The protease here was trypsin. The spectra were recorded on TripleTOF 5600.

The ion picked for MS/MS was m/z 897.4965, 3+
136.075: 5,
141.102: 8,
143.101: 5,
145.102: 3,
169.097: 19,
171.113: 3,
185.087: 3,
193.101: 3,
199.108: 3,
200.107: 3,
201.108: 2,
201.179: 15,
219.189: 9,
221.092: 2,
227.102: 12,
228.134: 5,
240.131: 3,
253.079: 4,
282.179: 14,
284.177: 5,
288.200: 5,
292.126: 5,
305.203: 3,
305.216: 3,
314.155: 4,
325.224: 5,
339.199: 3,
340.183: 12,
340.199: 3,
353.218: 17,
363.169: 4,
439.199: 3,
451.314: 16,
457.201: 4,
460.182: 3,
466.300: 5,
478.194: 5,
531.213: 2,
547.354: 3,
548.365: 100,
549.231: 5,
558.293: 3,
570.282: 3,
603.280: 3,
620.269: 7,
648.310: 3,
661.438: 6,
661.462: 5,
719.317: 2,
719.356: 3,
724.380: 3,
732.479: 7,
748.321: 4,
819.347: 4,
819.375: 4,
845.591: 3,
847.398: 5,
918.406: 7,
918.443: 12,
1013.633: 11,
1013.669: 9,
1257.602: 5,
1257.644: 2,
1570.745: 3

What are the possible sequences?
VAGYADAAQAPELFTTAPALAIPK[iTRAQ8plex]
Reliability: 0.99

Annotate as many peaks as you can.
548.37 = y2; 353.22 = internal APAL; 451.31 = y1; 282.18 = internal PAL; 918.44 = b10; 1013.67 = y7; 732.48 = y4; 228.13 = b3; 847.40 = b9; 466.30 = internal PALAI; 1257.60 = b13; 661.46 = y3; 136.08 = imm. Y; 363.17 = internal AGYA; 171.11 = b2; 305.22 = cleaved tag; 648.31 = b7; 845.59 = y5

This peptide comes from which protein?
Acetoacetyl-coenzyme A thiolase (ACAT, A0A0R4UZT6), residues 287 to 310.